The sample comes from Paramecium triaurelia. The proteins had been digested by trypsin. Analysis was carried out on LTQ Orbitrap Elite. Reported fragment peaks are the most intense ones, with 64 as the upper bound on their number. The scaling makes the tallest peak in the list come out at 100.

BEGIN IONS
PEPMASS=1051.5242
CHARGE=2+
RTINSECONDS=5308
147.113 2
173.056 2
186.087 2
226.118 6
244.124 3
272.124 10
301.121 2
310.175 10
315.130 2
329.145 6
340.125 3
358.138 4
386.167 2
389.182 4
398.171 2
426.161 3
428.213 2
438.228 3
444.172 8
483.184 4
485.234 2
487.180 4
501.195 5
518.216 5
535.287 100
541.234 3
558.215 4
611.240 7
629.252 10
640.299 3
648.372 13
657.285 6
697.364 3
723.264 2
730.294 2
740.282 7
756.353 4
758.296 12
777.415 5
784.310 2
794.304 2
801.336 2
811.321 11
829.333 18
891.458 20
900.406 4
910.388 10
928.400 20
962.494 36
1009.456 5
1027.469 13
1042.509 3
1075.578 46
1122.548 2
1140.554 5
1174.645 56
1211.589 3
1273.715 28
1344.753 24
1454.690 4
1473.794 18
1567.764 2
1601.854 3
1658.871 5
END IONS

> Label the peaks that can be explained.
147.113  y1+
173.056  b2+
186.087  int(GQ)
226.118  int(PQ)
272.124  b3+
310.175  y2+
315.130  int(GQQ[+0.9840])
329.145  b4+
358.138  int(GDGQ)
386.167  int(GQQ[+0.9840]A)
389.182  int(PQY)
426.161  b5-H2O+
428.213  int(QQ[+0.9840]AV)
444.172  b5+
483.184  b6-H2O+
501.195  b6+
535.287  y4+
611.240  b7-H2O+
629.252  b7+
648.372  y5+
740.282  b8-H2O+
758.296  b8+
777.415  y6+
801.336  a9+
811.321  b9-H2O+
829.333  b9+
891.458  y7+
900.406  a10+
910.388  b10-H2O+
928.400  b10+
962.494  y8+
1009.456  b11-H2O+
1027.469  b11+
1042.509  precursor-H2O++
1075.578  y9+
1122.548  b12-H2O+
1140.554  b12+
1174.645  y10+
1211.589  b13+
1273.715  y11+
1344.753  y12+
1473.794  y13+
1567.764  b16+
1601.854  y14+
1658.871  y15+

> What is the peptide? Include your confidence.
DGVGDGQQ[+0.9840]AVVLANELPQYK 99%

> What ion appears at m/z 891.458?
The peak at m/z 891.458 is y7+: the last 7 residues (NELPQYK), charge 1+.

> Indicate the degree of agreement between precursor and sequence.
The calculated m/z equals 1051.5237; accordingly, the error equals +0.5 ppm.

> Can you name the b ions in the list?
b2, b3, b4, b5, b6, b7, b8, b9, b10, b11, b12, b13 and b16.

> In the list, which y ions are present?
y1, y2, y4, y5, y6, y7, y8, y9, y10, y11, y12, y13, y14 and y15.